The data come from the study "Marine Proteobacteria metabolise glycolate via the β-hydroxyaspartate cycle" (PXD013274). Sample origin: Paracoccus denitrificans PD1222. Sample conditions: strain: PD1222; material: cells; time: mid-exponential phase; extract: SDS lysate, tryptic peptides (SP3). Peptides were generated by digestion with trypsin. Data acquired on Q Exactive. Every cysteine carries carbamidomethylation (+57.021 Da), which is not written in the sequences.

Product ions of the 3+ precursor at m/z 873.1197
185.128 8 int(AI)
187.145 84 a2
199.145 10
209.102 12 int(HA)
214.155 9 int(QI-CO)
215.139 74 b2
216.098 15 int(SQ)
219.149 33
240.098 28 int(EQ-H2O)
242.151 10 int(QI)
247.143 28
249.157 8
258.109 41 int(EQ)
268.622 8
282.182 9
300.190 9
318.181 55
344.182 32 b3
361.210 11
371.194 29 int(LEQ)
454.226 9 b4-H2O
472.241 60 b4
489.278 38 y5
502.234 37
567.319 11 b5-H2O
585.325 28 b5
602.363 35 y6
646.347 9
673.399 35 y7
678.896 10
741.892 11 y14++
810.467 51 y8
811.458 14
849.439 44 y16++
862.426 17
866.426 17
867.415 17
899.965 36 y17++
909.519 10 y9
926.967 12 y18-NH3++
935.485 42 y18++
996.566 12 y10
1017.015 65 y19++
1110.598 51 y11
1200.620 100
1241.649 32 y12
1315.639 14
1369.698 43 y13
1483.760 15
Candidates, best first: {"TLEQIYATSQLQMNSVHAISGAVR": "99%"}
Mods: none
Elemental formula: C112H185N33O37S
Calculated mass: 2616.3330 Da
Mass error: +1.6 ppm
Share of listed intensity explained: 70%
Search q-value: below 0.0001
Residues the ladder does not order: T1-L2, S9-Q10, S20-R24